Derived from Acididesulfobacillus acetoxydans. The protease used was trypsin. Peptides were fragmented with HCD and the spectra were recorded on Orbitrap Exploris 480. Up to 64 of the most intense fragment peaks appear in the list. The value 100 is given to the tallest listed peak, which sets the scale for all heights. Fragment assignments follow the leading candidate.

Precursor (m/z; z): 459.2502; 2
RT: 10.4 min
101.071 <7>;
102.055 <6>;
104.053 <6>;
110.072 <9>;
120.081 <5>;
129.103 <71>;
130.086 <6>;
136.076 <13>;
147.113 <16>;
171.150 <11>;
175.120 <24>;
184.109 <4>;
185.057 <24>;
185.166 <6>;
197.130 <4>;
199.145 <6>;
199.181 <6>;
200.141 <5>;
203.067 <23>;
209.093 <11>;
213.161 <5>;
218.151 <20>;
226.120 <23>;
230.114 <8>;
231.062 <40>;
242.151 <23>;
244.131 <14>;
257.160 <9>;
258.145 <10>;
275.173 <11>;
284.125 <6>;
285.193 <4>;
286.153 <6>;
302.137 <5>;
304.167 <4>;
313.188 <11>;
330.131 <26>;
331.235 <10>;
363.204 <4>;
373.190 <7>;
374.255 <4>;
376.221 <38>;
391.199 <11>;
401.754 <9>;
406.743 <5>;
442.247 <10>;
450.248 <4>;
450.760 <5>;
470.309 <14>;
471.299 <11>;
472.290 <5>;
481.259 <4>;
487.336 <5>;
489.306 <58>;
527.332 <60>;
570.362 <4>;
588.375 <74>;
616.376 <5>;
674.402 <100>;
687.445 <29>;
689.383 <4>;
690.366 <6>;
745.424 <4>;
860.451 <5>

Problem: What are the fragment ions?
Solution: 101.07 [immonium Q]; 129.10 [y1-H2O]; 130.09 [y1-NH3]; 147.11 [y1]; 203.07 [a2]; 231.06 [b2]; 257.16 [y2-H2O]; 258.15 [y2-NH3]; 275.17 [y2]; 302.14 [a3]; 330.13 [b3]; 376.22 [y3]; 450.25 [parent-H2O++]; 471.30 [y4-H2O]; 489.31 [y4]; 570.36 [y5-H2O]; 588.38 [y5]; 687.45 [y6]

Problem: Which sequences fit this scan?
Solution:
1. DDVVLTQK (very likely, 90%)
Likely interfering peptide: MQHEANYTDEELAKR/4 at m/z 459.47, with 175.12 [y1]; 374.26 [y3]; 487.34 [y4]; 745.42 [y6]; 860.45 [y7]